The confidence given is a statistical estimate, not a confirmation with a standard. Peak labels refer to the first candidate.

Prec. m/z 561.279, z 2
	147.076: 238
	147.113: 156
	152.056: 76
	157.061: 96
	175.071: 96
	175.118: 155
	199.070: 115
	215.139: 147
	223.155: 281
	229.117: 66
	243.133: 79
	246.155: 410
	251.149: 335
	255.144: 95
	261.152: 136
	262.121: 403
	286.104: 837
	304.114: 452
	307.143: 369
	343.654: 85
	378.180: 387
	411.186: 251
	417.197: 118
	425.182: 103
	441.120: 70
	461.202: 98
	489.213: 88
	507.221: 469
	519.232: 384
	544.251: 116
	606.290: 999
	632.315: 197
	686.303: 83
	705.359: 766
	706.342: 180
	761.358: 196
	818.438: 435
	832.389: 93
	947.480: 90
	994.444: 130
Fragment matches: 147.076 [a2] | 147.113 [y1] | 157.061 [b2-H2O] | 175.071 [b2] | 215.139 [EL-CO internal] | 229.117 [VE internal] | 243.133 [EL internal] | 286.104 [b3-H2O] | 304.114 [b3] | 307.143 [y2] | 378.180 [y3] | 417.197 [b4] | 489.213 [y4-H2O] | 507.221 [y4] | 606.290 [y5] | 705.359 [y6] | 818.438 [y7] | 947.480 [y8]
Candidates: {"SSELVVEAC(cam)K": 0.99}
Chemical formula: C46H80N12O18S
Calculated monoisotopic mass: 1120.5434 Da
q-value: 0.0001
Organism: Caenorhabditis elegans

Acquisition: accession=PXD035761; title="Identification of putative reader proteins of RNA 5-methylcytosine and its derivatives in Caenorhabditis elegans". The sample was obtained from Caenorhabditis elegans. Experimental condition: material: whole worm lysate, RNA bait pulldown; time: gravid adult; medium: NGM plates with E. coli HB101. Digestion was done with trypsin. The measurements were made on Q Exactive. Note that fragments of known charge are reported as if singly charged.